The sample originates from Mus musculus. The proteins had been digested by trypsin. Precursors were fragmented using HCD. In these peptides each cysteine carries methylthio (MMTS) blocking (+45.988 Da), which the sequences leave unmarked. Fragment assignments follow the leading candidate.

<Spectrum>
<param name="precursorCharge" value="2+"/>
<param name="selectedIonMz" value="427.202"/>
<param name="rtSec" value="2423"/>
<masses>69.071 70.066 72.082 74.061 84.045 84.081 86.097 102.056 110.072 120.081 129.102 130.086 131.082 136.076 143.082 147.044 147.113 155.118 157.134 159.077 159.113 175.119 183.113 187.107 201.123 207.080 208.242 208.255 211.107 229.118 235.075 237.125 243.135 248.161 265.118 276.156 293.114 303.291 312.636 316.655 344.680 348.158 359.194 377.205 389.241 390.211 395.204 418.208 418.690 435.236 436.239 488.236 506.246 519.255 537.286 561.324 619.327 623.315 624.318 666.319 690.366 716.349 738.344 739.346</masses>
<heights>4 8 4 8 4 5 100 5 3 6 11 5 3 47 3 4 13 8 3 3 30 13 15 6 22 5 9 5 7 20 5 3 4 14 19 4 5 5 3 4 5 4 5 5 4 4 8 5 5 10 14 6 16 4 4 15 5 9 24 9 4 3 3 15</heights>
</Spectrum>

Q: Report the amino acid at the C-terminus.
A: Residue: lysine (K).

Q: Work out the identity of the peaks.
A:
y1: 147.11
y2: 248.16
y3: 377.21
y4: 506.25
y5: 619.33
b2: 235.08
b3: 348.16
y1-H2O: 129.10
y1-NH3: 130.09
y3-H2O: 359.19
y4-H2O: 488.24
y6-H2O(2+): 344.68
a2: 207.08
prec-CH4SO(2+): 395.20
prec-NH3(2+): 418.69
imm. T: 74.06
imm. E-H2O: 84.05
imm. K-NH3: 84.08
imm. L/I: 86.10
imm. E: 102.06

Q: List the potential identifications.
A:
1. M[+15.9949]SLEETK | 0.99

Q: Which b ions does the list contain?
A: b2 and b3.

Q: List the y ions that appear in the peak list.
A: y1, y2, y3, y4 and y5.

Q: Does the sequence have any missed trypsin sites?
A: No site was missed.

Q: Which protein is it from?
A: G protein pathway suppressor 2 (Gps2, Q921N8), residues 60 to 66.